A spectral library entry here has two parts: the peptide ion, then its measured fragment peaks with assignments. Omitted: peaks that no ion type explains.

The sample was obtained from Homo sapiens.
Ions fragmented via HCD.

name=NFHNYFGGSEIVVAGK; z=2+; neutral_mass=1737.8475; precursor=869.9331
m/z (Th)	RA	ion
102.055	4	immonium E
110.072	78	immonium H
120.081	9	immonium F
129.103	31	y1-H2O
130.087	13	y1-NH3
136.076	7	immonium Y
147.113	25	y1
186.124	15	y2-H2O
187.108	4	y2-NH3
199.144	4	VV internal
204.135	71	y2
234.124	16	a2
252.109	36	HN internal
275.172	100	y3
285.136	7	FH internal
374.240	65	y4
381.167	45	b3-H2O
382.151	6	b3-NH3
399.178	68	b3
415.172	12	HNY internal
473.309	28	y5
485.226	6	a4
496.195	9	b4-NH3
513.221	43	b4
562.243	6	FHNY internal
568.234	15	b10-H2O^2
577.239	22	b10^2
586.392	12	y6
625.268	5	b11-NH3^2
633.780	14	b11^2
634.283	14	b11^2 M+1
648.289	12	a5
659.258	7	b5-NH3
674.804	4	b12-NH3^2
676.284	35	b5
683.316	6	b12^2
730.371	4	y14-H2O^2
730.866	14	y14-NH3^2
739.376	65	y14^2
795.355	5	a6
802.468	4	y8
806.328	5	b6-NH3
812.912	4	y15^2
813.410	7	y15^2 M+1
823.354	22	b6
859.490	10	y9
860.924	5	precursor-H2O^2
861.420	24	precursor-NH3^2
880.375	8	b7
916.512	40	y10
937.395	5	b8
1024.426	6	b9
1063.581	43	y11
1135.458	8	b10-H2O
1136.453	9	b10-NH3
1153.471	42	b10
1226.644	33	y12
1238.561	3	a11
1249.533	8	b11-NH3
1266.555	33	b11
1323.665	3	y13-NH3
1340.688	41	y13
1348.602	7	b12-NH3
1365.625	26	b12
1447.672	4	b13-NH3
1464.693	12	b13
1465.694	12	b13 M+1
1477.751	7	y14
1535.729	7	b14
Chance of being right: 0.99